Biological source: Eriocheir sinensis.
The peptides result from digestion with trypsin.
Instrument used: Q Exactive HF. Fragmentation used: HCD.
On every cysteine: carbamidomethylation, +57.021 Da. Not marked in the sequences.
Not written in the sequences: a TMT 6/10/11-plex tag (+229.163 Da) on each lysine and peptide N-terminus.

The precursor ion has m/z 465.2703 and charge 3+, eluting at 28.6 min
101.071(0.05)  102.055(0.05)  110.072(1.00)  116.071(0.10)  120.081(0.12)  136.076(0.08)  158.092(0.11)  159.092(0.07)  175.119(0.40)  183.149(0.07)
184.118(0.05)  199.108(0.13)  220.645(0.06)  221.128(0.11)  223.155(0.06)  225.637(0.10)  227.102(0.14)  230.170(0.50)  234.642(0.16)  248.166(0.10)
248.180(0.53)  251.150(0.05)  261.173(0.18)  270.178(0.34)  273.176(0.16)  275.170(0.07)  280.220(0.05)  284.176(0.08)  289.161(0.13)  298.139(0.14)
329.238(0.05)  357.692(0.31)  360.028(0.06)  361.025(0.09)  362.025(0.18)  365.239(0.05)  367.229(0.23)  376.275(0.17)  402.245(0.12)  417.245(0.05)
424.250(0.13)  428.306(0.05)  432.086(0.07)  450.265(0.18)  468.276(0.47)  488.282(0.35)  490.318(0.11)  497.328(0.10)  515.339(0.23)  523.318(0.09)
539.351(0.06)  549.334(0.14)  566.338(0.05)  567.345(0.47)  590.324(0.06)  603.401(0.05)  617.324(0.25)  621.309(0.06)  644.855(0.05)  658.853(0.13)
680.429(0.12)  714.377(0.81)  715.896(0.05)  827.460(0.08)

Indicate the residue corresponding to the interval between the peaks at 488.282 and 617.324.
The peaks are 129.042 apart, matching glutamate (E) with residue mass 129.043.

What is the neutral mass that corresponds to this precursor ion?
Computed: 1392.789 Da. Method: (m/z − 1.00728) × 3.

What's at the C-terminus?
Arginine [R].

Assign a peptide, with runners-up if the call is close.
- HTVLPEALER | near certain

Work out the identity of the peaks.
{"102.055": "E immonium", "110.072": "H immonium", "158.092": "y1-NH3", "175.119": "y1", "184.118": "b1^2+", "199.108": "internal PE-CO", "225.637": "b2-H2O^2+", "227.102": "internal PE", "230.170": "whole tag", "234.642": "b2^2+", "275.170": "b3-H2O^2+", "284.176": "b3^2+", "298.139": "internal PEA", "357.692": "y6^2+", "367.229": "b1", "417.245": "y3", "450.265": "b2-H2O", "468.276": "b2", "488.282": "y4", "539.351": "a3", "549.334": "b3-H2O", "567.345": "b3", "617.324": "y5", "680.429": "b4", "714.377": "y6", "827.460": "y7"}

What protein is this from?
Glycogen phosphorylase, muscle form (PYGM, P00489, Oryctolagus cuniculus), residues 378 to 387.